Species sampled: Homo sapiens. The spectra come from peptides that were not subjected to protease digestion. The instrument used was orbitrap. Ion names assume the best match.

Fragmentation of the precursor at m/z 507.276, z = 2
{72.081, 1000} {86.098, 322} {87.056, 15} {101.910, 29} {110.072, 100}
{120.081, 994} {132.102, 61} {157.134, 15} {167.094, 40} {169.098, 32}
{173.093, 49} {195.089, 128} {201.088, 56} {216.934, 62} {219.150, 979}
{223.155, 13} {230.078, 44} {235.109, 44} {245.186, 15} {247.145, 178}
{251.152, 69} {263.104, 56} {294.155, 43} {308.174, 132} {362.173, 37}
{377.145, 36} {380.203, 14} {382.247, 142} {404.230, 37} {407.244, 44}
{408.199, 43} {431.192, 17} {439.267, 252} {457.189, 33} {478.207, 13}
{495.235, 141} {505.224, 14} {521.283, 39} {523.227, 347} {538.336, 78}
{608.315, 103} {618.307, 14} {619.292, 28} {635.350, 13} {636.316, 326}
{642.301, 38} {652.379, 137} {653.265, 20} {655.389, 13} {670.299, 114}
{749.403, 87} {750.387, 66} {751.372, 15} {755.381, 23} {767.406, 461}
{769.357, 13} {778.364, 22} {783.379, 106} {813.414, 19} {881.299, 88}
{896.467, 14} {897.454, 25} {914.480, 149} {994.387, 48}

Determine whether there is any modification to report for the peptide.
No, nothing to report.

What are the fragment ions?
y1 (132.10), y2 (245.19), y3 (382.25), y4 (439.27), y5 (538.34), y6 (652.38), y7 (767.41), y8 (914.48), b2 (247.15), b3 (362.17), b7 (769.36), y6-NH3 (635.35), y7-H2O (749.40), y8-H2O (896.47), y8-NH3 (897.45), a2 (219.15), int(GH-CO) (167.09), int(GH) (195.09), int(HL-CO) (223.16), int(DN) (230.08), int(FD-CO) (235.11), int(HL) (251.15), int(FD) (263.10), int(VGH) (294.16), int(GHL) (308.17), int(FDN) (377.15), int(VGHL) (407.24), int(NVGH) (408.20), immonium V (72.08), immonium L/I (86.10), immonium N (87.06), immonium H (110.07), immonium F (120.08)

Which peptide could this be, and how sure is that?
1) VFDNVGHLI [99%]

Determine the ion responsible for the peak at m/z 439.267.
m/z 439.267 represents y4, namely the last 4 residues (GHLI), charge 1+.

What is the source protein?
SHC-transforming protein 4 (SHC4, Q6S5L8), residues 586 to 594.

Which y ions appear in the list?
y1, y2, y3, y4, y5, y6, y7 and y8.

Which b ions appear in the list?
b2, b3 and b7.